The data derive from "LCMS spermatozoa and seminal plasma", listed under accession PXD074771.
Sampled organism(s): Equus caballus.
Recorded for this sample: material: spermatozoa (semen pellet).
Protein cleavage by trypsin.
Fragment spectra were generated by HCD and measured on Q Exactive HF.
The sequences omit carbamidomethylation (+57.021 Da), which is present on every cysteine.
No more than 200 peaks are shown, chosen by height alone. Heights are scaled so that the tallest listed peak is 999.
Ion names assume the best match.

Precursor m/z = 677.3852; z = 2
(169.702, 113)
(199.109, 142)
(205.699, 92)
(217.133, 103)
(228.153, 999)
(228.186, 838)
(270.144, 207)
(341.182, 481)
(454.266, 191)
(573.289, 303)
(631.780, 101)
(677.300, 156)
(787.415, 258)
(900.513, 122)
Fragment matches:
- 573.289: y5
- 787.415: y7 +TI
- 900.513: y8 +L
- 199.109: b2 +[Formyl]-AV
- 270.144: b3 +A
- 341.182: b4 +A
- 454.266: b5 +L
Candidates:
  [Formyl]-AVAALLTIPEAEK (confidence 0.90)
Mods: formylation on the N-terminus | Elemental formula: C61H104N14O20 | Theoretical neutral mass: 1352.7551 Da | Precursor mass error: +0.5 ppm | Share of listed intensity explained: 41% | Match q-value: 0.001 | Precursor neutral mass: 1352.756 Da | Stretches of unproven order: A1-V2, T7-I8, P9-K13